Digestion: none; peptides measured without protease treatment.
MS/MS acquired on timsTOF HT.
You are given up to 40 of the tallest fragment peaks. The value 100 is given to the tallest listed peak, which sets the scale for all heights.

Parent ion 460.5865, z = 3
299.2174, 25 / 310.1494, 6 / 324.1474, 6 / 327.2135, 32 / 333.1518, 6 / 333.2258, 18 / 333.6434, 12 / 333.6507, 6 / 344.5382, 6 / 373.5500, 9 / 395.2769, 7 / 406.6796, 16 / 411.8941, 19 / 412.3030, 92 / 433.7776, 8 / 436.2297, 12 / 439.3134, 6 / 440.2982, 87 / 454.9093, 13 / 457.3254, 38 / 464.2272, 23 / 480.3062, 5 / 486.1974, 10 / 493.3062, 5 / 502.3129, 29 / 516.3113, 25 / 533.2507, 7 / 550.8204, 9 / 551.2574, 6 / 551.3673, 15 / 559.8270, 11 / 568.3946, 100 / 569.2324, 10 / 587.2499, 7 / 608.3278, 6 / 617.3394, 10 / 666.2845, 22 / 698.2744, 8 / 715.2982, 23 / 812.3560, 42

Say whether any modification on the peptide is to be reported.
No reportable modification.

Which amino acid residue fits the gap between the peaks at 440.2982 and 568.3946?
The separation is 128.0964, consistent with lysine (K) at residue mass 128.0950.

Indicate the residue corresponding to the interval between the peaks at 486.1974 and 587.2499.
The peaks are 101.0525 apart, matching threonine (T) with residue mass 101.0477.

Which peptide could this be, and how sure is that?
RGIIKPGATHSNE - very strong, 99%

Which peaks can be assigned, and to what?
299.22 a3
310.15 int(ATH)
327.21 b3
333.23 b6^2
406.68 y8^2
412.30 a4
440.30 b4
454.91 precursor-NH3^3
464.23 int(PGATH)
486.20 y4
516.31 b10^2
550.82 b11-H2O^2
551.26 int(PGATHS)
551.37 b5-NH3
559.83 b11^2
568.39 b5
569.23 y5-H2O
587.25 y5
608.33 b12-NH3^2
698.27 y7-NH3
715.30 y7
812.36 y8